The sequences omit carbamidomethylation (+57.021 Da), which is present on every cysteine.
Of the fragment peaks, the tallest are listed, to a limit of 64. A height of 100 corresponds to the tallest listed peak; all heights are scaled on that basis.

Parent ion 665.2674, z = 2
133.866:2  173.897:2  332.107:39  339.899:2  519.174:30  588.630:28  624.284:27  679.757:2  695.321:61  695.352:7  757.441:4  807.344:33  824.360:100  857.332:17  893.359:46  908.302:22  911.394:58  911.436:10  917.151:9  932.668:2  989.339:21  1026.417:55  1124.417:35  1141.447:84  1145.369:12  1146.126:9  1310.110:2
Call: STDDSEASSTDSK
Match confidence: high, 99%
Competing matches: none
Theoretical neutral mass: 1328.5216 Da
Error: -1.0 ppm
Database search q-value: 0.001
Measured neutral mass: 1328.520 Da
Order not shown by the fragments: S1-T2, S8-K13
Labelled peaks: [(332.107, "internal-TDD"), (624.284, "y6"), (695.321, "y7"), (807.344, "y8-NH3"), (824.360, "y8"), (911.394, "y9"), (1026.417, "y10"), (1124.417, "y11-NH3"), (1141.447, "y11")]

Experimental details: Species of origin: Mus musculus. Experimental condition: method: nanoLC-MS/MS, timsTOF Pro. Enzymatic digestion was performed using trypsin.